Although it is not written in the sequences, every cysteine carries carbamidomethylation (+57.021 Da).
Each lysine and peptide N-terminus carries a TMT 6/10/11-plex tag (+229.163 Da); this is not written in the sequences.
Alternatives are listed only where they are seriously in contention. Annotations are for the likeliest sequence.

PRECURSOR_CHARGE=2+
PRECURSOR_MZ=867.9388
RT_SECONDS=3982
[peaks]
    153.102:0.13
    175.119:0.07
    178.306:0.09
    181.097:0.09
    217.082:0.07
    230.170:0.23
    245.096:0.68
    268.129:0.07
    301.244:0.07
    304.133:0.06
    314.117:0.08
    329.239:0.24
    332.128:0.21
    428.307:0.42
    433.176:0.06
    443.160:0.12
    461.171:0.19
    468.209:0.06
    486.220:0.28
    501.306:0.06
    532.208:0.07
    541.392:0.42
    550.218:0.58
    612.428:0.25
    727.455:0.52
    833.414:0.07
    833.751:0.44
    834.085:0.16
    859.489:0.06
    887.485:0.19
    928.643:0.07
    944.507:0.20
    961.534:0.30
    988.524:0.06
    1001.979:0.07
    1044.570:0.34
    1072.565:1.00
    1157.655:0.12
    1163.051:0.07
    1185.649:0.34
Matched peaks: [(217.082, "internal SE"), (230.170, "tag ion"), (245.096, "internal PM[Oxidation]"), (301.244, "a1"), (314.117, "internal PM[Oxidation]S-H2O"), (329.239, "b1"), (332.128, "internal PM[Oxidation]S"), (428.307, "b2"), (461.171, "internal PM[Oxidation]SE"), (486.220, "y5-CH4SO"), (532.208, "y5-H2O"), (541.392, "b3"), (550.218, "y5"), (612.428, "b4"), (727.455, "b5"), (859.489, "a6"), (887.485, "b6"), (944.507, "b7"), (1044.570, "a8"), (1072.565, "b8"), (1157.655, "a9"), (1185.649, "b9")]
Peptide call: VVIADCGQLPM[Oxidation]SEA - 0.99
Molecular formula: C70[13C]4H124N17[15N]O25S2; Calculated monoisotopic mass: 1733.8531 Da; Precursor mass error: +5.7 ppm; Explained intensity: 76%; Source protein: Photosynthetic NDH subunit of lumenal location 5, chloroplastic (PNSL5, Q9ASS6); Residues: 246-259; Observed mass: 1733.863 Da; Order not fixed by the main ion series: P10-A14

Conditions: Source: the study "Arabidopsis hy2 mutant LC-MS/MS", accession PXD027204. This sample is of Arabidopsis thaliana origin. Experimental condition: strain: Col-4; material: seedlings; genotype: wild type; medium: half-strength Murashige and Skoog, 1% sucrose, agar; fraction: 5. The protease here was trypsin. Peptides were fragmented with HCD and the spectra were recorded on Orbitrap Fusion Lumos.